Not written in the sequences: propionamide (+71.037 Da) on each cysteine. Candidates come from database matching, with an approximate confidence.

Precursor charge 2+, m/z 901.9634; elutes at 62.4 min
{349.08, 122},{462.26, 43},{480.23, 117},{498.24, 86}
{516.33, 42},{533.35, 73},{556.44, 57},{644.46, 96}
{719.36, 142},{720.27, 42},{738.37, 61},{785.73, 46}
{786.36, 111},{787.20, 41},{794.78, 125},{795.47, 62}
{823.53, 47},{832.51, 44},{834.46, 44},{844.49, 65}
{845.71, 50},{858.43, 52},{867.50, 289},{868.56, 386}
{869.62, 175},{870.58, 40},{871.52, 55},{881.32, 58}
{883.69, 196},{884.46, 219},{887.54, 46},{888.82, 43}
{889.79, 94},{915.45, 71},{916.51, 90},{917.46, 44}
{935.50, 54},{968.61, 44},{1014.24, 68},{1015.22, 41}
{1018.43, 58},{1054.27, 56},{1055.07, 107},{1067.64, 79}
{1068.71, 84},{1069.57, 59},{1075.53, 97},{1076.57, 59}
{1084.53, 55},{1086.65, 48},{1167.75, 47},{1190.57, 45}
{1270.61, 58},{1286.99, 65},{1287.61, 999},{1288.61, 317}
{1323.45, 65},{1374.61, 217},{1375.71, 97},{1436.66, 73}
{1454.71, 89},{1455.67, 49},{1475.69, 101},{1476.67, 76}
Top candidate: ITITSPN[Deamidated]GGEIWAISDK
Conf.: 0.95
Modifications: deamidation on N7; Precursor error: +1.4 ppm; Bonds covered: 12 of 16; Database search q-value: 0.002; Observed mass: 1801.912 Da; Stretches of unproven order: I1-T2, G9-E10, S15-K17
Marked peaks:
349.08 y3+
462.26 y4+
498.24 b5-H2O+
516.33 b5+
533.35 y5+
644.46 y12++
719.36 y6+
720.27 y6+ isotope
738.37 y14++
794.78 y15++
832.51 y7+
1018.43 y9+
1067.64 b11-NH3+
1075.53 y10+
1076.57 y10+ isotope
1084.53 b11+
1190.57 y11+
1287.61 y12+
1288.61 y12+ isotope
1374.61 y13+
1375.71 y13+ isotope
1436.66 b14-H2O+
1454.71 b14+
1455.67 b14+ isotope
1475.69 y14+
1476.67 y14+ isotope

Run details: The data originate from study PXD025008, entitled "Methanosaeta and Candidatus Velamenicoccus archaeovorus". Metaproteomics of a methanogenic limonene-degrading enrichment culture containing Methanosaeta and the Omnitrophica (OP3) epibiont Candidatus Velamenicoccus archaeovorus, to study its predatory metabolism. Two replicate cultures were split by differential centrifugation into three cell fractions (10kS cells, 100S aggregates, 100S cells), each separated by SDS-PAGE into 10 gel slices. The sample: run type: fraction series; organism: Methanosaeta and Candidatus Velamenicoccus archaeovorus (enrichment culture); material: cells; medium: methanogenic medium with limonene as carbon source; extract: 10 000 S pellet (10kS cells); fraction: gel slice 02. Digestion of the proteins employed trypsin. Instrument: LTQ Orbitrap Velos (fragmentation by CID). Expect fragment mass errors of up to 0.5 m/z.